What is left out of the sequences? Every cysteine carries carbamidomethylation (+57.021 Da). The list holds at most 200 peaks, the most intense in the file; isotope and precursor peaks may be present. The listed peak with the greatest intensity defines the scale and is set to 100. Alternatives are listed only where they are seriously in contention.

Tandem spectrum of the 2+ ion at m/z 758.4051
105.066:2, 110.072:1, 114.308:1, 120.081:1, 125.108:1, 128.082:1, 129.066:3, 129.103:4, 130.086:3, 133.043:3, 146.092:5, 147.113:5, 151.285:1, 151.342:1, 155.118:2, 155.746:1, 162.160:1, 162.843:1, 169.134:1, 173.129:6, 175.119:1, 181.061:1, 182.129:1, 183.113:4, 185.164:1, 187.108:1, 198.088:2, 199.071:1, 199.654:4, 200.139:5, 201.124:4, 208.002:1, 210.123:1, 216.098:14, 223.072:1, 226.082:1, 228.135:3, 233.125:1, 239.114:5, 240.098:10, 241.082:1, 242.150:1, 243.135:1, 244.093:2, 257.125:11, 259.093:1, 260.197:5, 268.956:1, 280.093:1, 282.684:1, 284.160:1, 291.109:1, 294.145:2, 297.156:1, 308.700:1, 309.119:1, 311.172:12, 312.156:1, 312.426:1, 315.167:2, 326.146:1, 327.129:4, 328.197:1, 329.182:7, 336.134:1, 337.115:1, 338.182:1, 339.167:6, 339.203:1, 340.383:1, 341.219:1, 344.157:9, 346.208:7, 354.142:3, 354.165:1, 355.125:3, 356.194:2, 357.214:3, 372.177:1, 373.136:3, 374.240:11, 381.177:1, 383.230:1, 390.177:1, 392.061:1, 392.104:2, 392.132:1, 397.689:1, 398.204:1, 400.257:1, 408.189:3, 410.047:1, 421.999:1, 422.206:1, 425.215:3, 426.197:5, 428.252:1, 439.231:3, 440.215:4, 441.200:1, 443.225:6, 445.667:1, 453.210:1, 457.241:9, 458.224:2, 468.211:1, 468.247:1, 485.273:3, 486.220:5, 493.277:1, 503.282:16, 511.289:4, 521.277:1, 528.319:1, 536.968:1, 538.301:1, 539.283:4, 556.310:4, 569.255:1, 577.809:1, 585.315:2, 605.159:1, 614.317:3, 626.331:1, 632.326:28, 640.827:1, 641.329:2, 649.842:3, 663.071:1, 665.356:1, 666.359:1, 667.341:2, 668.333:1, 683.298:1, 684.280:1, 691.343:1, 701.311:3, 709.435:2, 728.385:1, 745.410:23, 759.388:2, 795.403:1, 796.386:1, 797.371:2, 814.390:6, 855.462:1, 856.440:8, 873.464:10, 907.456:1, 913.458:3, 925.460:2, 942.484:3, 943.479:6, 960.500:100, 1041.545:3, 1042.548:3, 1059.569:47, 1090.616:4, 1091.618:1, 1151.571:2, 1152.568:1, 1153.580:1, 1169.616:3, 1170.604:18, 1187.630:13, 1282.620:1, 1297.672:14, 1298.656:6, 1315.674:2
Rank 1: LSQQVSQIEENLK (firm)
Modifications: none
Elemental formula: C64H110N18O24
Mass error: +1.1 ppm
Matched intensity: 74%
Bonds covered: 11 of 12
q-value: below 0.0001
Order not shown by the fragments: L1-S2
Peaks accounted for: y1 at 147.113, y2 at 260.197, y3 at 374.240, y4 at 503.282, y5 at 632.326, y6 at 745.410, y7 at 873.464, y8 at 960.500, y9 at 1059.569, y10 at 1187.630, b2 at 201.124, b3 at 329.182, b4 at 457.241, b5 at 556.310, y1-H2O at 129.103, y1-NH3 at 130.086, y3-NH3 at 357.214, y4-H2O at 485.273, y5-H2O at 614.317, y6-NH3 at 728.385, y7-H2O at 855.462, y7-NH3 at 856.440, y8-H2O at 942.484, y8-NH3 at 943.479, y9-NH3 at 1042.548, y10-H2O at 1169.616, y10-NH3 at 1170.604, y10-H2O 2+ at 585.315, y11-H2O at 1297.672, y11-NH3 at 1298.656, b2-H2O at 183.113, b3-H2O at 311.172, b3-NH3 at 312.156, b4-H2O at 439.231, b4-NH3 at 440.215, b5-H2O at 538.301, b5-NH3 at 539.283, a2 at 173.129, VS internal at 187.108, SQ-H2O internal at 198.088, QV-CO internal at 200.139, SQ internal at 216.098, EN-H2O internal at 226.082, QV internal at 228.135, EE-H2O internal at 241.082, QI internal at 242.150, IE internal at 243.135, EN internal at 244.093, QQ internal at 257.125, EE internal at 259.093, QVS-H2O internal at 297.156, QVS internal at 315.167, SQQ-H2O internal at 326.146, SQQ internal at 344.157, IEE-H2O internal at 354.165, EEN-H2O internal at 355.125, QQV internal at 356.194, IEE internal at 372.177, EEN internal at 373.136, VSQI internal at 428.252, SQQV internal at 443.225, SQIE internal at 458.224, IEEN internal at 486.220

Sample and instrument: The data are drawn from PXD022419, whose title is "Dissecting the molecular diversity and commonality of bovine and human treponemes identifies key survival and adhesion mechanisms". Sample details: organism: Treponema phagedenis; material: cell pellet. Proteins were digested with trypsin. The experiment used Q Exactive as its mass spectrometer.